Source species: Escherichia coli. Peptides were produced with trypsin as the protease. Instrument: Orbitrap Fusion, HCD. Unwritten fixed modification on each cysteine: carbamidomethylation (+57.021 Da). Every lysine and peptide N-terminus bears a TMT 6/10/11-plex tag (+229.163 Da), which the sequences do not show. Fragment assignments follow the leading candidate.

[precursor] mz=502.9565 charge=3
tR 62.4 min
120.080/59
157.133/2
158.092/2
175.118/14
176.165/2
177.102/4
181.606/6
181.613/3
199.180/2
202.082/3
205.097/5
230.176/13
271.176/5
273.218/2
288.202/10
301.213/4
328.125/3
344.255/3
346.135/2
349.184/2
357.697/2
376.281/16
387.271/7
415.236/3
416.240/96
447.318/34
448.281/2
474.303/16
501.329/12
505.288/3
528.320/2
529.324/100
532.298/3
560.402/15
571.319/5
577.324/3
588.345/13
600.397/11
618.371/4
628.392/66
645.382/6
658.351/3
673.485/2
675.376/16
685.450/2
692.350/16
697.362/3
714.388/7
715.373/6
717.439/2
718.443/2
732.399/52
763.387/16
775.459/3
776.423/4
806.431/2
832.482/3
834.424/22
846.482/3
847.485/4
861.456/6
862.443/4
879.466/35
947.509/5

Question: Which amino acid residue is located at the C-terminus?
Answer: R = arginine.

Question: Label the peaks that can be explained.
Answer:
mz,ion
120.080,F immonium
158.092,y1-NH3
175.118,y1
177.102,FG-CO internal
202.082,SN internal
205.097,FG internal
271.176,y2-NH3
288.202,y2
346.135,GSNS internal
357.697,y7-H2O 2+
387.271,y3
474.303,y4
571.319,y5-NH3
588.345,y5
628.392,b4
658.351,y6-NH3
675.376,y6
714.388,y7-H2O
715.373,y7-NH3
732.399,y7
775.459,b5
832.482,b6
861.456,y8-H2O
862.443,y8-NH3
879.466,y8

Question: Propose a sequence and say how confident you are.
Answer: ADLVFGSNSVLR, confident

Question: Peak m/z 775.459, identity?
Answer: Ion b5 is the peak at m/z 775.459: the first 5 residues (ADLVF), charge 1+.

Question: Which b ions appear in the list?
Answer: b4, b5 and b6.

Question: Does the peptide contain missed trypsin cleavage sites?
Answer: There are none.

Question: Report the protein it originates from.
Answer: Catalase-peroxidase 1 (katG1, Q7A978), residues 680 to 691.